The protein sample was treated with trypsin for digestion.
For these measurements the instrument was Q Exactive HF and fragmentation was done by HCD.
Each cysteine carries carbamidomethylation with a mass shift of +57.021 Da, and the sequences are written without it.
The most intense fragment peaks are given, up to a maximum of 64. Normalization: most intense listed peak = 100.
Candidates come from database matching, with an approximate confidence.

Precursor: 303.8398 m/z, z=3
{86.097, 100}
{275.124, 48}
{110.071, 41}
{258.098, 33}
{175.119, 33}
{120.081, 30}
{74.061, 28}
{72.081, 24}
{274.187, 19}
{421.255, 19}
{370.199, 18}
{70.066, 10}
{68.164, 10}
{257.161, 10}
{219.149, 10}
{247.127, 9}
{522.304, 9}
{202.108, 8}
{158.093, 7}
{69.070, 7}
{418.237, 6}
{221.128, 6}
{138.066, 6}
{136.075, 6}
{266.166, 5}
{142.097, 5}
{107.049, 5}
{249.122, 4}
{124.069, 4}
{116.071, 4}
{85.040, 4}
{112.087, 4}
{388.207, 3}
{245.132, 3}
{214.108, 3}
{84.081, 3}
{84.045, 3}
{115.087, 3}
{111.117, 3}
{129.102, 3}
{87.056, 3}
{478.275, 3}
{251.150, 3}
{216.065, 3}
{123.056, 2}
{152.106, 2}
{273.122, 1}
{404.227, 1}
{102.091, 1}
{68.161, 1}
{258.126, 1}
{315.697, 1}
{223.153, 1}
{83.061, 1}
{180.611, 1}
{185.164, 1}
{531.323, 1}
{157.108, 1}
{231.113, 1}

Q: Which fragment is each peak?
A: 72.081 V immonium, 74.061 T immonium, 86.097 L/I immonium, 110.071 H immonium, 112.087 R-NH3 immonium, 120.081 F immonium, 138.066 b2^2+, 157.108 y1-H2O, 158.093 y1-NH3, 175.119 y1, 221.128 TF-CO internal, 223.153 HI-CO internal, 231.113 TF-H2O internal, 245.132 b4^2+, 247.127 a2, 249.122 TF internal, 251.150 HI internal, 257.161 y2-NH3, 274.187 y2, 275.124 b2, 370.199 b3-H2O, 388.207 b3, 404.227 y3-NH3, 421.255 y3, 522.304 y4

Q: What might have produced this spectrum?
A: HHITFVR
Assignment confidence: 99%

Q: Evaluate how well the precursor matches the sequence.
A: Computed m/z 303.8400, giving -0.5 ppm error.

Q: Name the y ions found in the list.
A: y1, y2, y3 and y4.

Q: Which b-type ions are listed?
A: b2, b3 and b4.